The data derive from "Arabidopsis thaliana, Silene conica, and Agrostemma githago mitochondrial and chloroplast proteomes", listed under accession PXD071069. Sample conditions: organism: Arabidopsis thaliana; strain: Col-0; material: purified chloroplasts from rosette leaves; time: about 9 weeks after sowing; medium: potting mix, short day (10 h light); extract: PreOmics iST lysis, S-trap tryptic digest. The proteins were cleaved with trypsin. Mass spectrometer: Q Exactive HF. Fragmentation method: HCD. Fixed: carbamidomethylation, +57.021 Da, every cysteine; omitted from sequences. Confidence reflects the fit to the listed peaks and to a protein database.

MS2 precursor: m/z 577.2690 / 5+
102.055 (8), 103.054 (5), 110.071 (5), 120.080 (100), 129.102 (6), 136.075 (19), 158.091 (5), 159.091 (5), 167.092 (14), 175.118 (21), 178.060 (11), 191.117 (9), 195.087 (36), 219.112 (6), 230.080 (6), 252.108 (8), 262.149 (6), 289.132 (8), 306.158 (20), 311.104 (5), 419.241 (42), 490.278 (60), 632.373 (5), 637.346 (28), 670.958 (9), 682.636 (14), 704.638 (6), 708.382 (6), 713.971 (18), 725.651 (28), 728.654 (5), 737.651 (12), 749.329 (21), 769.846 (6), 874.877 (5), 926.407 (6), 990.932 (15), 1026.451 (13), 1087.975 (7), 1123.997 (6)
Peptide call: GHGFVHRPETPEDDRDAEEAFALMR
Chance of being right: 90%
Modifications: none; Formula: C123H184N38O41S; Theoretical neutral mass: 2881.3202 Da; Precursor mass error: -4.0 ppm; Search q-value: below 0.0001
Fragment matches: 175.118 -> y1, 306.158 -> y2, 419.241 -> y3, 490.278 -> y4, 637.346 -> y5, 708.382 -> y6, 769.846 -> y13++, 195.087 -> b2, 252.108 -> b3, 682.636 -> b18+++, 1087.975 -> b19++, 725.651 -> b19+++, 749.329 -> b20+++, 158.091 -> y1-NH3, 289.132 -> y2-NH3, 167.092 -> a2, 191.117 -> internal-AF-CO, 219.112 -> internal-AF, 102.055 -> imm E, 110.071 -> imm H, 120.080 -> imm F